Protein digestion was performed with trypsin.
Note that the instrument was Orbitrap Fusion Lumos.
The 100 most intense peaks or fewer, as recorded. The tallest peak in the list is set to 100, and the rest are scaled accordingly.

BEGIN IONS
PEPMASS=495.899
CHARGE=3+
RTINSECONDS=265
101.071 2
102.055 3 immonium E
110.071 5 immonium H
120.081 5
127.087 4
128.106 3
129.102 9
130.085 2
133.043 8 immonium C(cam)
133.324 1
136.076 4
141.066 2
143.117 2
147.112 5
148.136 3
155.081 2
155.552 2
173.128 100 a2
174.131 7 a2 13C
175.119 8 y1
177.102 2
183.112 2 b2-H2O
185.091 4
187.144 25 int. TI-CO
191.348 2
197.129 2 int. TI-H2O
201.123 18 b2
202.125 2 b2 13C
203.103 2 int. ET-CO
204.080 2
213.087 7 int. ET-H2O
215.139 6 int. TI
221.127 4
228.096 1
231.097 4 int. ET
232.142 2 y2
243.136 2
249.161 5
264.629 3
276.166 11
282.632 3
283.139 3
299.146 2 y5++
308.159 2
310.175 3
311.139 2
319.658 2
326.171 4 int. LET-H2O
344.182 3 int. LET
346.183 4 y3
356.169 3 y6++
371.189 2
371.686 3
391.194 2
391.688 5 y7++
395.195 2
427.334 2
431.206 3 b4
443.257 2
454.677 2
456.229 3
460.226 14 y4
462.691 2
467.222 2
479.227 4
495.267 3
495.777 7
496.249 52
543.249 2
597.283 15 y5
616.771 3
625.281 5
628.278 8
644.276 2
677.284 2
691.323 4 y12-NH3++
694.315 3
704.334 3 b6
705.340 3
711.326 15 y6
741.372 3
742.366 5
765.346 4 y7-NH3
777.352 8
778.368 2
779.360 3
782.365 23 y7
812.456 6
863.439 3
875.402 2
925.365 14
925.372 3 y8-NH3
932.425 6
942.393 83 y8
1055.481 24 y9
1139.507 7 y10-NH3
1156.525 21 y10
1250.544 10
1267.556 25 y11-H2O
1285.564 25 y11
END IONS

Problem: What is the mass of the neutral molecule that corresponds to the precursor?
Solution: 1484.675 Da, which is the difference m/z − 1.00728 multiplied by 3.

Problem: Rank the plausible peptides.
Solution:
1) SLETIC(cam)ANHNNGR [0.99]